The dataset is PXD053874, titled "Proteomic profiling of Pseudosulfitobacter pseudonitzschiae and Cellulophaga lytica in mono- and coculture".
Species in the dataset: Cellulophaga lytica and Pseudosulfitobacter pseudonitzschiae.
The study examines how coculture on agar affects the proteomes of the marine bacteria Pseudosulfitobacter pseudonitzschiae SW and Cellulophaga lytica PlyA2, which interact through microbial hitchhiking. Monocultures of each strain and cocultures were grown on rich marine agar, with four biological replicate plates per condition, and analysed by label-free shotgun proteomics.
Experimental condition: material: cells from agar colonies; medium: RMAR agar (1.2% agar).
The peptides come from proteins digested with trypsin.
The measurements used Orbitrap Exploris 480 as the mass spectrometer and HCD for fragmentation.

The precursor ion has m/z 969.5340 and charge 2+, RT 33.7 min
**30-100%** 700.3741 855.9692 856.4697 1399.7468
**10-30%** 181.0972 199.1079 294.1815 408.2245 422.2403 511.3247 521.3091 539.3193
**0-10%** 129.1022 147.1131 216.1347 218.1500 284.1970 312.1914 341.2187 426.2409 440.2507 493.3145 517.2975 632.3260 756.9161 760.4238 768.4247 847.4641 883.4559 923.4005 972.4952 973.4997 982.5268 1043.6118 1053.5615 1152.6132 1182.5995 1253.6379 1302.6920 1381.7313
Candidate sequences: {"AGVPTIPGSDGLLKDVAEAK": "99%"}
Formula: C85H144N22O29; Precursor error: +3.3 ppm; Explained intensity: 81%; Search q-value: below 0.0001; Species: Cellulophaga lytica; Neutral mass: 1937.053 Da
Interpreted peaks: y1-H2O = 129.1022, y1 = 147.1131, internal PT-H2O = 181.0972, internal PT = 199.1079, y2 = 218.1500, internal GLL = 284.1970, internal PTI-H2O = 294.1815, internal PTI = 312.1914, b5-H2O = 408.2245, a6 = 511.3247, y5 = 517.2975, b6-H2O = 521.3091, b6 = 539.3193, y6 = 632.3260, y14^2 = 700.3741, y15^2 = 756.9161, y7 = 760.4238, y17^2 = 855.9692, y17^2 iso1 = 856.4697, y10 = 1043.6118, y13 = 1302.6920, y14-H2O = 1381.7313, y14 = 1399.7468